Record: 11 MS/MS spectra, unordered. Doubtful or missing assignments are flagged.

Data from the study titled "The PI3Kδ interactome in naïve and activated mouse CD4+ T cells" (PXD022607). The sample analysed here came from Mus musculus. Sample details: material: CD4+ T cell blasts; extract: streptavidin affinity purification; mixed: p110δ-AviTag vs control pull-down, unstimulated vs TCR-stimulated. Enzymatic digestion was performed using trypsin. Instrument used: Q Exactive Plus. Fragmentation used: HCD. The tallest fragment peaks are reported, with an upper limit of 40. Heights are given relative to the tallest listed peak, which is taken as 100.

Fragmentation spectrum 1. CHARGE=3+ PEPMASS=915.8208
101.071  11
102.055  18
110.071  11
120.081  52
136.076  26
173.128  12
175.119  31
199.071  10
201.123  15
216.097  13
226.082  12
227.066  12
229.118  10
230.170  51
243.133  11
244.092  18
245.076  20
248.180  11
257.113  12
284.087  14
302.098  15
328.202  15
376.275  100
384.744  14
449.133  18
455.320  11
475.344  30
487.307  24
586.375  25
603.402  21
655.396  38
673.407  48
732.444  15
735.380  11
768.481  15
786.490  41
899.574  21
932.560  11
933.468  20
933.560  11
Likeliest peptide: (tmt)-TSGDTLELVEESLDLNLLNNAVR as its M+1 isotope
Match probability: 60%
Could also be: (tmt)-PLLAFAC(cam)DDK(tmt)DGK(tmt)YDSSR [5%]
Neutral mass: 2744.441 Da (M+1 peak)
Explained peaks (best match):
101.071  11 "unknown"
102.055  18 "immonium E"
110.071  11 "unknown"
120.081  52 "unknown"
136.076  26 "unknown"
173.128  12 "unknown"
175.119  31 "y1"
199.071  10 "unknown"
201.123  15 "unknown"
216.097  13 "unknown"
226.082  12 "unknown"
227.066  12 "unknown"
229.118  10 "unknown"
230.170  51 "whole tag"
243.133  11 "unknown"
244.092  18 "unknown"
245.076  20 "unknown"
248.180  11 "unknown"
257.113  12 "unknown"
284.087  14 "unknown"
302.098  15 "unknown"
328.202  15 "y3-17"
376.275  100 "unknown"
384.744  14 "unknown"
449.133  18 "unknown"
455.320  11 "unknown"
475.344  30 "unknown"
487.307  24 "unknown"
586.375  25 "unknown"
603.402  21 "unknown"
655.396  38 "unknown"
673.407  48 "unknown"
732.444  15 "unknown"
735.380  11 "unknown"
768.481  15 "unknown"
786.490  41 "unknown"
899.574  21 "unknown"
932.560  11 "unknown"
933.468  20 "b7"
933.560  11 "unknown"

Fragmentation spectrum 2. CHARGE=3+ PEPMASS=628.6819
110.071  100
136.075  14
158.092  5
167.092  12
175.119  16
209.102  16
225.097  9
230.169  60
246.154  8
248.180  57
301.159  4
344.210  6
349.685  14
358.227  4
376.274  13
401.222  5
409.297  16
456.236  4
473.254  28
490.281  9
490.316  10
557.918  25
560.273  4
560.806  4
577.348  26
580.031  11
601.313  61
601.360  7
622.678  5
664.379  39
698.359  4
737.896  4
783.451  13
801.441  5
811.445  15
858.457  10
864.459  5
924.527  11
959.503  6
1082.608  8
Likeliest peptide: (tmt)-QDQPLLTGHSSNK(tmt) as its M+1 isotope
Match probability: 99%
Could also be: nothing close
Theoretical neutral mass: 1882.0314 Da | Cleavages seen: 12 of 12 | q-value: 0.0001 | Neutral mass: 1883.024 Da (M+1 peak)
Explained peaks:
110.071  100 "immonium H"
136.075  14 "unknown"
158.092  5 "unknown"
167.092  12 "unknown"
175.119  16 "unknown"
209.102  16 "unknown"
225.097  9 "int HS"
230.169  60 "whole tag"
246.154  8 "unknown"
248.180  57 "unknown"
301.159  4 "unknown"
344.210  6 "unknown"
349.685  14 "unknown"
358.227  4 "b1"
376.274  13 "y1"
401.222  5 "y5(2+)"
409.297  16 "unknown"
456.236  4 "unknown"
473.254  28 "b2"
490.281  9 "unknown"
490.316  10 "y2"
557.918  25 "unknown"
560.273  4 "unknown"
560.806  4 "unknown"
577.348  26 "y3"
580.031  11 "unknown"
601.313  61 "b3"
601.360  7 "unknown"
622.678  5 "parent-17(3+)"
664.379  39 "y4"
698.359  4 "b4"
737.896  4 "unknown"
783.451  13 "a5"
801.441  5 "y5"
811.445  15 "b5"
858.457  10 "y6"
864.459  5 "unknown"
924.527  11 "b6"
959.503  6 "y7"
1082.608  8 "b8"

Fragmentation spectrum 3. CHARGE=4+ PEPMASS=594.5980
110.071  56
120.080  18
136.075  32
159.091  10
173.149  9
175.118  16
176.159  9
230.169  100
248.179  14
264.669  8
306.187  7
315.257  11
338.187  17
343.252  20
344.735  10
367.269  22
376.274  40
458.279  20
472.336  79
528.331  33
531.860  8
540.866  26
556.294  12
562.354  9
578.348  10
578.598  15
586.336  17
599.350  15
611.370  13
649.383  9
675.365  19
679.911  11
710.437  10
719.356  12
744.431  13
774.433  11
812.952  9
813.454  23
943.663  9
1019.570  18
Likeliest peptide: (tmt)-LGQM(ox)VLEYDHPLK(tmt)K(tmt) as its M+1 isotope
Match probability: 99%
Could also be: nothing close
Theoretical neutral mass: 2373.3699 Da | Cleavages seen: 10 of 13 | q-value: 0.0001 | Neutral mass: 2374.363 Da (M+1 peak)
Explained peaks:
110.071  56 "immonium H"
120.080  18 "unknown"
136.075  32 "immonium Y"
159.091  10 "unknown"
173.149  9 "unknown"
175.118  16 "unknown"
176.159  9 "unknown"
230.169  100 "whole tag"
248.179  14 "unknown"
264.669  8 "unknown"
306.187  7 "unknown"
315.257  11 "a1"
338.187  17 "unknown"
343.252  20 "b1"
344.735  10 "unknown"
367.269  22 "y2(2+)"
376.274  40 "y1"
458.279  20 "unknown"
472.336  79 "y4(2+)"
528.331  33 "b3"
531.860  8 "unknown"
540.866  26 "y5(2+)"
556.294  12 "unknown"
562.354  9 "unknown"
578.348  10 "parent-64(4+)"
578.598  15 "parent-64(4+) M+1"
586.336  17 "unknown"
599.350  15 "unknown"
611.370  13 "b4-64"
649.383  9 "unknown"
675.365  19 "b4"
679.911  11 "y7(2+)"
710.437  10 "b5-64"
719.356  12 "unknown"
744.431  13 "y8(2+)"
774.433  11 "b5"
812.952  9 "unknown"
813.454  23 "unknown"
943.663  9 "y4"
1019.570  18 "unknown"

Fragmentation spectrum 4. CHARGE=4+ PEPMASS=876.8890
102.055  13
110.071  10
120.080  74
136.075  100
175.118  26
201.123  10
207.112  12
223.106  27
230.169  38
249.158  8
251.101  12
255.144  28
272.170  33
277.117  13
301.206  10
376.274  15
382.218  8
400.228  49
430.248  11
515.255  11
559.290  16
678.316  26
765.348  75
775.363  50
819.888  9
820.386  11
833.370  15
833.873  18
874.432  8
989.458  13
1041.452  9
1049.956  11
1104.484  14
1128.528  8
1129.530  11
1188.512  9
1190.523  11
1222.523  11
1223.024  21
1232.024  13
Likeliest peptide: (tmt)-AEETDVDDEFERPTM(ox)SFESYLSYDQPR as its M+3 isotope
Match probability: 95%
Could also be: nothing close
Theoretical neutral mass: 3500.5405 Da | Cleavages seen: 15 of 26 | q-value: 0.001 | Neutral mass: 3503.527 Da (M+3 peak)
Explained peaks:
102.055  13 "immonium E"
110.071  10 "unknown"
120.080  74 "immonium F"
136.075  100 "immonium Y"
175.118  26 "y1"
201.123  10 "int LS"
207.112  12 "unknown"
223.106  27 "int SY-28"
230.169  38 "whole tag"
249.158  8 "unknown"
251.101  12 "int SY"
255.144  28 "y2-17"
272.170  33 "y2"
277.117  13 "int EF"
301.206  10 "b1"
376.274  15 "unknown"
382.218  8 "y3-18"
400.228  49 "y3"
430.248  11 "b2"
515.255  11 "y4"
559.290  16 "b3"
678.316  26 "y5"
765.348  75 "y6"
775.363  50 "b5"
819.888  9 "unknown"
820.386  11 "unknown"
833.370  15 "b12(2+)"
833.873  18 "b12(2+) M+1"
874.432  8 "b6"
989.458  13 "b7"
1041.452  9 "unknown"
1049.956  11 "unknown"
1104.484  14 "b8"
1128.528  8 "y9"
1129.530  11 "y9 M+1"
1188.512  9 "unknown"
1190.523  11 "y19-18(2+)"
1222.523  11 "b19-17(2+)"
1223.024  21 "b19-17(2+) M+1"
1232.024  13 "unknown"

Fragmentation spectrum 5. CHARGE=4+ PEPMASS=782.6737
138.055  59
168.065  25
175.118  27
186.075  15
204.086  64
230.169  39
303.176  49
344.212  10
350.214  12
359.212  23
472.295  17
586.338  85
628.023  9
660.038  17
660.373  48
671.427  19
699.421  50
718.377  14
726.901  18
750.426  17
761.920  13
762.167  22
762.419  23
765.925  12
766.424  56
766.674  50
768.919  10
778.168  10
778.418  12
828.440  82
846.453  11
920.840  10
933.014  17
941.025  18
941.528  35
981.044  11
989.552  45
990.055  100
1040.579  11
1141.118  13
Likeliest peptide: (tmt)-ELNIM(ox)SNTPPPRPPK(tmt)PSYLSEQR as its M+2 isotope
Match probability: 85%
Could also be: (tmt)-ELNIM(ox)SN(deam)TPPPRPPK(tmt)PSYLSEQR as its M+1 isotope [5%]
Theoretical neutral mass: 3124.6745 Da | Cleavages seen: 10 of 22 | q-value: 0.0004 | Neutral mass: 3126.666 Da (M+2 peak)
Explained peaks (best match):
138.055  59 "unknown"
168.065  25 "unknown"
175.118  27 "y1"
186.075  15 "unknown"
204.086  64 "unknown"
230.169  39 "whole tag"
303.176  49 "y2"
344.212  10 "unknown"
350.214  12 "unknown"
359.212  23 "b1"
472.295  17 "b2"
586.338  85 "b3"
628.023  9 "unknown"
660.038  17 "y15(3+)"
660.373  48 "y15(3+) M+1"
671.427  19 "a4"
699.421  50 "b4"
718.377  14 "unknown"
726.901  18 "unknown"
750.426  17 "unknown"
761.920  13 "unknown"
762.167  22 "unknown"
762.419  23 "unknown"
765.925  12 "y11(2+)"
766.424  56 "y11(2+) M+1"
766.674  50 "unknown"
768.919  10 "unknown"
778.168  10 "unknown"
778.418  12 "unknown"
828.440  82 "b5-18"
846.453  11 "b5"
920.840  10 "unknown"
933.014  17 "unknown"
941.025  18 "y14(2+)"
941.528  35 "y14(2+) M+1"
981.044  11 "y15-17(2+)"
989.552  45 "y15(2+)"
990.055  100 "y15(2+) M+1"
1040.579  11 "unknown"
1141.118  13 "unknown"

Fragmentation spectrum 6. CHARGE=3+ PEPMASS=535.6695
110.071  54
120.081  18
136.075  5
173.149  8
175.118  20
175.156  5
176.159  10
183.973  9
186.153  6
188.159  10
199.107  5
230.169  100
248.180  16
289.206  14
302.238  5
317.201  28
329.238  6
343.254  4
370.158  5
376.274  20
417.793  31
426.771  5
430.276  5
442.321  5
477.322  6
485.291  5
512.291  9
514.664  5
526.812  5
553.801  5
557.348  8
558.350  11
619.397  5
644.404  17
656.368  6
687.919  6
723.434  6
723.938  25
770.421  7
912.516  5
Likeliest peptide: (tmt)-SPALGDTK(tmt)K(tmt) as its M+1 isotope
Match probability: 95%
Could also be: nothing close
Theoretical neutral mass: 1602.9913 Da | Cleavages seen: 4 of 8 | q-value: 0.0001 | Neutral mass: 1603.987 Da (M+1 peak)
Explained peaks:
110.071  54 "unknown"
120.081  18 "unknown"
136.075  5 "unknown"
173.149  8 "unknown"
175.118  20 "unknown"
175.156  5 "unknown"
176.159  10 "unknown"
183.973  9 "unknown"
186.153  6 "unknown"
188.159  10 "unknown"
199.107  5 "unknown"
230.169  100 "whole tag"
248.180  16 "unknown"
289.206  14 "a1"
302.238  5 "unknown"
317.201  28 "b1"
329.238  6 "unknown"
343.254  4 "unknown"
370.158  5 "unknown"
376.274  20 "y1"
417.793  31 "y3(2+)"
426.771  5 "unknown"
430.276  5 "unknown"
442.321  5 "unknown"
477.322  6 "unknown"
485.291  5 "b3"
512.291  9 "unknown"
514.664  5 "unknown"
526.812  5 "unknown"
553.801  5 "unknown"
557.348  8 "unknown"
558.350  11 "unknown"
619.397  5 "unknown"
644.404  17 "y8(2+)"
656.368  6 "unknown"
687.919  6 "unknown"
723.434  6 "unknown"
723.938  25 "unknown"
770.421  7 "b6"
912.516  5 "unknown"

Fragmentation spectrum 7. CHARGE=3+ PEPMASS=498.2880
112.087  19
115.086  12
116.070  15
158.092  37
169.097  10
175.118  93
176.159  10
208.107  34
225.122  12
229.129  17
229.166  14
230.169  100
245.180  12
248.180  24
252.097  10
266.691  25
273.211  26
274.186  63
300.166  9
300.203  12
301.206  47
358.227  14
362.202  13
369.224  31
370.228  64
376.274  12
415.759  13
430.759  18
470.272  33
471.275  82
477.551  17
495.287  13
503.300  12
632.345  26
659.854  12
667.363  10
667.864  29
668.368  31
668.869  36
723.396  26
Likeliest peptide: (tmt)-SVSEAQEK(tmt)R as its M+1 isotope
Match probability: 95%
Could also be: nothing close
Theoretical neutral mass: 1490.8459 Da | Cleavages seen: 4 of 8 | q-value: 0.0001 | Neutral mass: 1491.842 Da (M+1 peak)
Explained peaks:
112.087  19 "immonium R-17"
115.086  12 "unknown"
116.070  15 "unknown"
158.092  37 "y1-17"
169.097  10 "unknown"
175.118  93 "y1"
176.159  10 "unknown"
208.107  34 "unknown"
225.122  12 "unknown"
229.129  17 "unknown"
229.166  14 "unknown"
230.169  100 "whole tag"
245.180  12 "unknown"
248.180  24 "unknown"
252.097  10 "unknown"
266.691  25 "y2(2+)"
273.211  26 "unknown"
274.186  63 "unknown"
300.166  9 "unknown"
300.203  12 "unknown"
301.206  47 "unknown"
358.227  14 "unknown"
362.202  13 "unknown"
369.224  31 "unknown"
370.228  64 "unknown"
376.274  12 "unknown"
415.759  13 "unknown"
430.759  18 "y5(2+)"
470.272  33 "unknown"
471.275  82 "unknown"
477.551  17 "unknown"
495.287  13 "unknown"
503.300  12 "b3"
632.345  26 "b4"
659.854  12 "unknown"
667.363  10 "unknown"
667.864  29 "unknown"
668.368  31 "unknown"
668.869  36 "unknown"
723.396  26 "unknown"

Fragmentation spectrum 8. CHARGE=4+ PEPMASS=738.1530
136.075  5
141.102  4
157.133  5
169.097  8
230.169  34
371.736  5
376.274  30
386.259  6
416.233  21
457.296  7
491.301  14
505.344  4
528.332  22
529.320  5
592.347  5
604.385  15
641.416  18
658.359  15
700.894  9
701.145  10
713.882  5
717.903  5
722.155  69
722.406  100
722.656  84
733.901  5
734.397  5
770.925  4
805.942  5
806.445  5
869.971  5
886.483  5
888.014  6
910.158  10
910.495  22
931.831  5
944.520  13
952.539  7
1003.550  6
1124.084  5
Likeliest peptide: (tmt)-GVAALTSDPAVQAIVLDTASDVLDK(tmt), carrying a sodium ion in place of a proton (+21.982 Da) at an undetermined site
Match probability: 40%
Could also be: nothing close
Neutral mass: 2948.583 Da
Explained peaks:
136.075  5 "unknown"
141.102  4 "unknown"
157.133  5 "unknown"
169.097  8 "unknown"
230.169  34 "whole tag"
371.736  5 "unknown"
376.274  30 "y1"
386.259  6 "b2"
416.233  21 "unknown"
457.296  7 "b3"
491.301  14 "y2"
505.344  4 "unknown"
528.332  22 "b4"
529.320  5 "unknown"
592.347  5 "unknown"
604.385  15 "y3"
641.416  18 "b5"
658.359  15 "unknown"
700.894  9 "unknown"
701.145  10 "unknown"
713.882  5 "y11(2+)"
717.903  5 "unknown"
722.155  69 "unknown"
722.406  100 "unknown"
722.656  84 "unknown"
733.901  5 "parent-17(4+)"
734.397  5 "unknown"
770.925  4 "unknown"
805.942  5 "y13(2+)"
806.445  5 "y13(2+) M+1"
869.971  5 "y14(2+)"
886.483  5 "unknown"
888.014  6 "unknown"
910.158  10 "unknown"
910.495  22 "y15-18(2+)"
931.831  5 "unknown"
944.520  13 "b8"
952.539  7 "unknown"
1003.550  6 "y17(2+)"
1124.084  5 "unknown"

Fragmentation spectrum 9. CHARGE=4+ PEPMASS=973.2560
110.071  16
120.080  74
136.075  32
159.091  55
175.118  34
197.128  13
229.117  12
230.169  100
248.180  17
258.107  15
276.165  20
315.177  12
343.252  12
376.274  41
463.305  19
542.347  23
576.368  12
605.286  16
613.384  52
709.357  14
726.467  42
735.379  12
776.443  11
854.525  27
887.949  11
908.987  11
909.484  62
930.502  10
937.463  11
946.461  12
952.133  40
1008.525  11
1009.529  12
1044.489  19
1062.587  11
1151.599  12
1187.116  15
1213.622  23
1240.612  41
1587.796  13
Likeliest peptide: (tmt)-LAQALQEDDFGVAWVEAFAK(tmt)PVPQVDEAETR as its M+2 isotope
Match probability: 90%
Could also be: nothing close
Theoretical neutral mass: 3887.0147 Da | Cleavages seen: 12 of 30 | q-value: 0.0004 | Neutral mass: 3888.995 Da (M+2 peak)
Explained peaks:
110.071  16 "unknown"
120.080  74 "immonium F"
136.075  32 "unknown"
159.091  55 "immonium W"
175.118  34 "y1"
197.128  13 "int PV"
229.117  12 "int VE"
230.169  100 "whole tag"
248.180  17 "unknown"
258.107  15 "int QE"
276.165  20 "y2"
315.177  12 "unknown"
343.252  12 "b1"
376.274  41 "unknown"
463.305  19 "unknown"
542.347  23 "b3"
576.368  12 "int FAK(tmt)"
605.286  16 "y5"
613.384  52 "b4"
709.357  14 "unknown"
726.467  42 "b5"
735.379  12 "unknown"
776.443  11 "unknown"
854.525  27 "b6"
887.949  11 "unknown"
908.987  11 "unknown"
909.484  62 "unknown"
930.502  10 "unknown"
937.463  11 "unknown"
946.461  12 "unknown"
952.133  40 "unknown"
1008.525  11 "y16(2+)"
1009.529  12 "unknown"
1044.489  19 "y9"
1062.587  11 "unknown"
1151.599  12 "unknown"
1187.116  15 "unknown"
1213.622  23 "b9"
1240.612  41 "y11"
1587.796  13 "unknown"

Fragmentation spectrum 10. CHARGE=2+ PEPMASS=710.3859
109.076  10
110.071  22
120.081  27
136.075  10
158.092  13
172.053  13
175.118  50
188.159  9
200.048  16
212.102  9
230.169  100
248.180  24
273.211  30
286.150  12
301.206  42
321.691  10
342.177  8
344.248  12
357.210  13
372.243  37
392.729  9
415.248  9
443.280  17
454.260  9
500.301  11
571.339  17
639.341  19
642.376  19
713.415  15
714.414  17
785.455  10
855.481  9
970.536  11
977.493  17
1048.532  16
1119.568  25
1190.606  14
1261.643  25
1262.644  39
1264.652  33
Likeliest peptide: (tmt)-AAAGAAAAAGGFQR as its M+1 isotope
Match probability: 70%
Could also be: (tmt)-AAAGAAAAAGGFQ(deam)R [30%]
Neutral mass: 1418.757 Da (M+1 peak)
Explained peaks (best match):
109.076  10 "unknown"
110.071  22 "unknown"
120.081  27 "immonium F"
136.075  10 "unknown"
158.092  13 "y1-17"
172.053  13 "unknown"
175.118  50 "y1"
188.159  9 "unknown"
200.048  16 "unknown"
212.102  9 "unknown"
230.169  100 "whole tag"
248.180  24 "unknown"
273.211  30 "a1"
286.150  12 "y2-17"
301.206  42 "b1"
321.691  10 "unknown"
342.177  8 "unknown"
344.248  12 "a2"
357.210  13 "unknown"
372.243  37 "b2"
392.729  9 "unknown"
415.248  9 "unknown"
443.280  17 "b3"
454.260  9 "unknown"
500.301  11 "b4"
571.339  17 "b5"
639.341  19 "unknown"
642.376  19 "b6"
713.415  15 "b7"
714.414  17 "b7 M+1"
785.455  10 "unknown"
855.481  9 "b9"
970.536  11 "unknown"
977.493  17 "unknown"
1048.532  16 "unknown"
1119.568  25 "unknown"
1190.606  14 "unknown"
1261.643  25 "unknown"
1262.644  39 "unknown"
1264.652  33 "unknown"

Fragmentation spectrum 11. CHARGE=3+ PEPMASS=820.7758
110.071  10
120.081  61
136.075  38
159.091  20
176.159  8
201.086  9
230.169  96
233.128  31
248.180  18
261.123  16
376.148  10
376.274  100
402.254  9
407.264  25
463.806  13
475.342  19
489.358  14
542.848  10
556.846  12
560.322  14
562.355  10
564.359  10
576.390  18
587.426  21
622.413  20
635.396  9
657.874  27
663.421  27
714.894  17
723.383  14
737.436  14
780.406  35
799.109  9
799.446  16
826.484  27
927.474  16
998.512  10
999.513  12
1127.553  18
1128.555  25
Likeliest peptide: (tmt)-K(tmt)PELWSDNFM(ox)DFVK(tmt) as its M+1 isotope
Match probability: 99%
Could also be: nothing close
Theoretical neutral mass: 2458.3175 Da | Cleavages seen: 10 of 13 | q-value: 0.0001 | Neutral mass: 2459.306 Da (M+1 peak)
Explained peaks:
110.071  10 "unknown"
120.081  61 "immonium F"
136.075  38 "unknown"
159.091  20 "immonium W"
176.159  8 "unknown"
201.086  9 "unknown"
230.169  96 "whole tag"
233.128  31 "unknown"
248.180  18 "unknown"
261.123  16 "unknown"
376.148  10 "unknown"
376.274  100 "y1"
402.254  9 "unknown"
407.264  25 "b3(2+)"
463.806  13 "b4(2+)"
475.342  19 "y2"
489.358  14 "unknown"
542.848  10 "unknown"
556.846  12 "b5(2+)"
560.322  14 "unknown"
562.355  10 "unknown"
564.359  10 "unknown"
576.390  18 "unknown"
587.426  21 "b1"
622.413  20 "y3"
635.396  9 "unknown"
657.874  27 "b7(2+)"
663.421  27 "unknown"
714.894  17 "b8(2+)"
723.383  14 "unknown"
737.436  14 "y4"
780.406  35 "unknown"
799.109  9 "parent-64(3+)"
799.446  16 "parent-64(3+) M+1"
826.484  27 "unknown"
927.474  16 "unknown"
998.512  10 "unknown"
999.513  12 "unknown"
1127.553  18 "unknown"
1128.555  25 "y7-17"